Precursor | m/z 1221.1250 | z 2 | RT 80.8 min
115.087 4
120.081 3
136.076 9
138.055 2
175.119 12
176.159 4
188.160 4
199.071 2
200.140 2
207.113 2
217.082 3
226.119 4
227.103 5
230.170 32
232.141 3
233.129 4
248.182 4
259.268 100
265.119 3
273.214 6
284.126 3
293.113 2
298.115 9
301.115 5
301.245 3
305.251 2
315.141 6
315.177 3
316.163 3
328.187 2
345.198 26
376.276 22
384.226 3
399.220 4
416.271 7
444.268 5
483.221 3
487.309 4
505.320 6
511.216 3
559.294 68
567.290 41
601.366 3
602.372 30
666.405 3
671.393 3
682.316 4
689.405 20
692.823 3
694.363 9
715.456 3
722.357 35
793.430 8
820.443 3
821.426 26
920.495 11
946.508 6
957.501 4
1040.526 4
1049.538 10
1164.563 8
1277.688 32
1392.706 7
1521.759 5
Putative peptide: (tmt)-DVDYVVEDGQVVIVDSFTGR (prob. 0.99)
Molecular formula: C105[13C]4H170N25[15N]O37
Matched intensity: 57%
Bonds covered: 12 of 19
Species: Bacillus subtilis
Stretches of unproven order: G9-V14, S16-T18
Identified fragments: imm F = 120.081 | imm Y = 136.076 | y_1 = 175.119 | tag ion = 230.170 | y_2 = 232.141 | DGQ internal = 301.115 | y_3-H2O = 315.177 | y_3-NH3 = 316.163 | VVE internal = 328.187 | b_1 = 345.198 | GQVV internal = 384.226 | a_2 = 416.271 | b_2 = 444.268 | b_3 = 559.294 | y_5 = 567.290 | y_6 = 682.316 | a_4 = 694.363 | b_4 = 722.357 | a_5 = 793.430 | b_5 = 821.426 | b_6 = 920.495 | y_19-NH3++ = 1040.526 | b_7 = 1049.538 | b_8 = 1164.563 | y_12 = 1277.688 | y_13 = 1392.706 | y_14 = 1521.759

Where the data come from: The material is from Bacillus subtilis PY79. Experimental condition: strain: PY79; material: mature spores; extract: high pH reversed-phase peptide fraction; fraction: 1. The peptides come from proteins digested with trypsin. Measured on Orbitrap Fusion.